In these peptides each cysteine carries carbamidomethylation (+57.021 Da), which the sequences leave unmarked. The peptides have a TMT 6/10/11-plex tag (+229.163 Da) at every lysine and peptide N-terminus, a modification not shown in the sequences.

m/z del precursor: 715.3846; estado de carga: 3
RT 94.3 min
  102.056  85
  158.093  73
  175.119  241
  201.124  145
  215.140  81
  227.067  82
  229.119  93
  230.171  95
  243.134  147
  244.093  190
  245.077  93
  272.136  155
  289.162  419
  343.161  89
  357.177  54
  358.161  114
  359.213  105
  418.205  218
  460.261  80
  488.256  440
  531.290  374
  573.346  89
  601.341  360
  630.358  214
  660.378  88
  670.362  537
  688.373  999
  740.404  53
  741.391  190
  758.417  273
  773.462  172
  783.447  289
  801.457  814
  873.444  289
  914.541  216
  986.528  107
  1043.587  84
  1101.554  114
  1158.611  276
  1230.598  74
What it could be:
- EEISLLEDLNQVIENR picked at isotope +1	good
Intensity explained: 93%
Cleavages seen: 14 of 15
Measured neutral mass: 2143.132 Da (M+1 peak)
Residues the ladder does not order: L9-N10
Assignments:
  102.056  85 [immonium E]
  158.093  73 [y1-NH3]
  175.119  241 [y1]
  201.124  145 [int IS]
  215.140  81 [int EI-CO]
  227.067  82 [int ED-H2O]
  229.119  93 [int DL]
  230.171  95 [intact tag]
  243.134  147 [int EI]
  244.093  190 [int EN]
  245.077  93 [int ED]
  272.136  155 [y2-NH3]
  289.162  419 [y2]
  343.161  89 [int DLN]
  357.177  54 [int IEN]
  358.161  114 [int LED]
  359.213  105 [b1]
  418.205  218 [y3]
  460.261  80 [a2]
  488.256  440 [b2]
  531.290  374 [y4]
  573.346  89 [a3]
  601.341  360 [b3]
  630.358  214 [y5]
  660.378  88 [a4]
  670.362  537 [b4-H2O]
  688.373  999 [b4]
  740.404  53 [y6-H2O]
  741.391  190 [y6-NH3]
  758.417  273 [y6]
  773.462  172 [a5]
  783.447  289 [b5-H2O]
  801.457  814 [b5]
  873.444  289 [?]
  914.541  216 [b6]
  986.528  107 [?]
  1043.587  84 [b7]
  1101.554  114 [?]
  1158.611  276 [b8]
  1230.598  74 [?]

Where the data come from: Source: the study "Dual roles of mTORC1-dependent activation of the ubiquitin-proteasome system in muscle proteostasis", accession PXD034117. Derived from Mus musculus. Sample conditions: material: skeletal muscle. Proteolytic enzyme: trypsin. Which instrument? Q Exactive HF.